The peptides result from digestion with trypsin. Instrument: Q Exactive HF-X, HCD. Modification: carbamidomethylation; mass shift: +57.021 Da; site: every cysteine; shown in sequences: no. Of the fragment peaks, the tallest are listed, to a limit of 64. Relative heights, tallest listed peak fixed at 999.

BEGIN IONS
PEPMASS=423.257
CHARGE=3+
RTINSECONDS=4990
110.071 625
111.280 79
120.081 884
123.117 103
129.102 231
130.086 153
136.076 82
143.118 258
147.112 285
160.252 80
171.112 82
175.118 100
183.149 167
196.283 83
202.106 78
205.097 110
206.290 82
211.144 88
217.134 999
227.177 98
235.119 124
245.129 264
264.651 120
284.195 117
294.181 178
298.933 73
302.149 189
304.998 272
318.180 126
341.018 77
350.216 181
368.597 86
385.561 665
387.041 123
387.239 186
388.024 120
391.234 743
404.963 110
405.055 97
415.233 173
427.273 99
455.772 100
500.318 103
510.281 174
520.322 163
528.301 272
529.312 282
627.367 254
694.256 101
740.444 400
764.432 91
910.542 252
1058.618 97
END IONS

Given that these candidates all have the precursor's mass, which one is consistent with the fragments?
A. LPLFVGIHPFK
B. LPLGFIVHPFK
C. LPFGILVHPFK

The answer is C. The number of matched b and y ions is 7 for A, 9 for B and 12 for C.

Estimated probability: 99%
Identified fragments: 147.112 y1, 294.181 y2, 391.234 y3, 264.651 y4^2, 627.367 y5, 740.444 y6, 427.273 y7^2, 910.542 y8, 455.772 y8^2, 529.312 y9^2, 385.561 y10^3, 211.144 b2, 415.233 b4, 129.102 y1-H2O, 130.086 y1-NH3, 510.281 y4-H2O, 183.149 a2, 387.239 a4, 143.118 GI-CO internal, 171.112 GI internal, 205.097 FG internal, 217.134 PF-CO internal, 227.177 IL internal, 235.119 HP internal, 245.129 PF internal, 284.195 GIL internal, 302.149 PFG internal, 318.180 FGI internal, 350.216 LVH internal, 110.071 Imm-H, 120.081 Imm-F